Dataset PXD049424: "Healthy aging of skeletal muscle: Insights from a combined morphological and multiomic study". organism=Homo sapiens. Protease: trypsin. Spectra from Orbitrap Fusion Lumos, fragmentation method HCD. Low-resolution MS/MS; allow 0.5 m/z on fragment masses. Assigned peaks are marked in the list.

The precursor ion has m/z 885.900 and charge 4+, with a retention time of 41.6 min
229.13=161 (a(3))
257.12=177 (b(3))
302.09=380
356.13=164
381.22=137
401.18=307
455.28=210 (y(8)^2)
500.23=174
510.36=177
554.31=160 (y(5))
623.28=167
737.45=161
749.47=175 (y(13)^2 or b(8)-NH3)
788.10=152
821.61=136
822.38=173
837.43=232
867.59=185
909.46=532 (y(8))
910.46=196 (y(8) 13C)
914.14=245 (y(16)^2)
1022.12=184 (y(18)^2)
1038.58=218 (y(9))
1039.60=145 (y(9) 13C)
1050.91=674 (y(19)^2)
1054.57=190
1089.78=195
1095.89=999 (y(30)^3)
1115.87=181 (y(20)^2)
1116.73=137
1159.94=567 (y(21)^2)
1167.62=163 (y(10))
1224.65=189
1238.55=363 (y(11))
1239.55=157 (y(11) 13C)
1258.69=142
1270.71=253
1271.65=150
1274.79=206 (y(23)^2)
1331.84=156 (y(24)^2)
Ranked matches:
#1 GAQPGPEELNTESMGSETLDMKAEEPEEGHQGR	0.90
Matched intensity: 61%